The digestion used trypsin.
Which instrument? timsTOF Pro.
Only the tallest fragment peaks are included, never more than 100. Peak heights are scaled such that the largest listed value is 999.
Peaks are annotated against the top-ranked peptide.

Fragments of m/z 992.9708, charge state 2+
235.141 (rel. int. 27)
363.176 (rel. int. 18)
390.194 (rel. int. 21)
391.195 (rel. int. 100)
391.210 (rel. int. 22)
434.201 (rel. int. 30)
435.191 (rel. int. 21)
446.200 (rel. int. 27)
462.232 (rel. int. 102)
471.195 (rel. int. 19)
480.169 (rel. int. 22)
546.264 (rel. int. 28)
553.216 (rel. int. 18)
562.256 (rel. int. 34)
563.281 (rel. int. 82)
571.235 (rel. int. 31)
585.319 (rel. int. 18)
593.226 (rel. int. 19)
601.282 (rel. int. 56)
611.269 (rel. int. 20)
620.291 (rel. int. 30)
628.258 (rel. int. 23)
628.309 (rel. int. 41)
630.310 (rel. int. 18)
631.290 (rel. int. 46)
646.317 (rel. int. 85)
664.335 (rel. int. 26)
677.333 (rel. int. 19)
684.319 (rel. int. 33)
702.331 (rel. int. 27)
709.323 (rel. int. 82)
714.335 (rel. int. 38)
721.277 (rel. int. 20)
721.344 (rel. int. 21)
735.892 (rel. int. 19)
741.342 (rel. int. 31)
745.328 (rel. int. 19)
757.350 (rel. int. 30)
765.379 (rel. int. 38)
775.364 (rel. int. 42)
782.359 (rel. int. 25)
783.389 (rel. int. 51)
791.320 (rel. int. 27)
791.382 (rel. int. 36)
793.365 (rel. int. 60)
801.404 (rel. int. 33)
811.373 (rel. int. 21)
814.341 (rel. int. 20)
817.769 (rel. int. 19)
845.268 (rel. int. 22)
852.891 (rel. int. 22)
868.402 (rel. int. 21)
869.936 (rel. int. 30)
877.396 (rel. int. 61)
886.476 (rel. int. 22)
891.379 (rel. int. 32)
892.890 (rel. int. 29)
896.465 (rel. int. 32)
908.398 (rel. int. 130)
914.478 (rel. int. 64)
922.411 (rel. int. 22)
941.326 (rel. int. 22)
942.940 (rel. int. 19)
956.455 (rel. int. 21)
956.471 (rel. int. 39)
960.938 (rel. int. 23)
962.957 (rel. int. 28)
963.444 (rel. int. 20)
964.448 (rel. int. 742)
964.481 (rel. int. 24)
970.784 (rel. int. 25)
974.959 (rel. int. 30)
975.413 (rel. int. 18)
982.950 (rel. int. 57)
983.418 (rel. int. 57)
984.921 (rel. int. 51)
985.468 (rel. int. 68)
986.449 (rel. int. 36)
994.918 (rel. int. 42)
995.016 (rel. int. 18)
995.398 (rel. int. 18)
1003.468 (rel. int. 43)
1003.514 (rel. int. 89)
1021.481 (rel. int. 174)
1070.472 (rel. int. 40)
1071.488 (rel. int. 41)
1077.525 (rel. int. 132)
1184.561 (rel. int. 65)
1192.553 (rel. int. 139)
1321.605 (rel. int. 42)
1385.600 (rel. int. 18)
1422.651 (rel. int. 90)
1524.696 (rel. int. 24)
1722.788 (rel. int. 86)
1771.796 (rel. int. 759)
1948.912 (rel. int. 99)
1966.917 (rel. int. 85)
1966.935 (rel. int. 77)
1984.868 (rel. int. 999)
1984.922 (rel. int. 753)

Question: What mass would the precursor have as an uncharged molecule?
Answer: Evaluating 2 × (m/z − 1.00728) gives 1983.927 Da.

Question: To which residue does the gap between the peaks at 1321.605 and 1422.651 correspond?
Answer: Gap: 101.046 | Match: threonine (T) | Residue mass: 101.048

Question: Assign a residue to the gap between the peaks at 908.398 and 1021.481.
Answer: Delta = 113.083; match: leucine or isoleucine (L/I) (residue mass 113.084).

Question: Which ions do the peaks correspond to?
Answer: 434.201 y4, 562.256 y5, 709.323 y6, 964.448 y9, 1077.525 y10, 1192.553 y11, 1321.605 y12, 1422.651 y13, 1722.788 y16, 391.195 b3, 462.232 b4, 563.281 b5, 664.335 b6, 793.365 b7, 908.398 b8, 1021.481 b9, 852.891 y16-18^2+, 546.264 b5-17, 646.317 b6-18, 775.364 b7-18, 891.379 b8-17, 1003.468 b9-18, 235.141 a2, 765.379 a7, 1984.922 precursor

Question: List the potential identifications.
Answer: {"VYQATTEDLPSAFQDGSR": 0.99}

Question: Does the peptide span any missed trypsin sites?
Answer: No missed sites.

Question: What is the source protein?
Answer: RGM domain family, member D (A0A8K9Y2C8, Oncorhynchus mykiss), residues 249 to 266; the same sequence is also encoded elsewhere (other genes: 4).

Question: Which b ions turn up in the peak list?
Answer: b3, b4, b5, b6, b7, b8 and b9.